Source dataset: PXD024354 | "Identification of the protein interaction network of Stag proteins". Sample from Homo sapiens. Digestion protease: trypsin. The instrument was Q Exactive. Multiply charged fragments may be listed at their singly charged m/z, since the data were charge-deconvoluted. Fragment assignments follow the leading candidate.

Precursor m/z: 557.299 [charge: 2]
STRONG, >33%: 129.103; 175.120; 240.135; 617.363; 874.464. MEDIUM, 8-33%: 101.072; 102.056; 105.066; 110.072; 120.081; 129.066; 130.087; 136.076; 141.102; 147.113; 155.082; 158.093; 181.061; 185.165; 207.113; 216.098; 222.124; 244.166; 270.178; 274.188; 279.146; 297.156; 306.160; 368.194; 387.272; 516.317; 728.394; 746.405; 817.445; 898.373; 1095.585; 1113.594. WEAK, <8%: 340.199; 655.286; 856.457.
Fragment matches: 175.120 y1 +R | 274.188 y2 +V | 387.272 y3 +L | 516.317 y4 +E | 617.363 y5 +T | 746.405 y6 +E | 817.445 y7 +A | 874.464 y8 +G | 240.135 b2 +[-17.0265]-QK | 297.156 b3 +G | 368.194 b4 +A | 158.093 y1-NH3 | 728.394 y6-H2O | 856.457 y8-H2O | 222.124 b2-H2O | 279.146 b3-H2O | 340.199 a4 | 1113.594 precursor | 129.066 int. GA | 101.072 immonium Q | 102.056 immonium E
Putative peptide: [-17.0265]-QKGAETELVR (0.99)
PTMs: cyclisation to pyroglutamate on the N-terminus
Matched intensity: 56%
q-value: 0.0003
Species: Homo sapiens
Measured neutral mass: 1112.583 Da
Stretches of unproven order: Q1-K2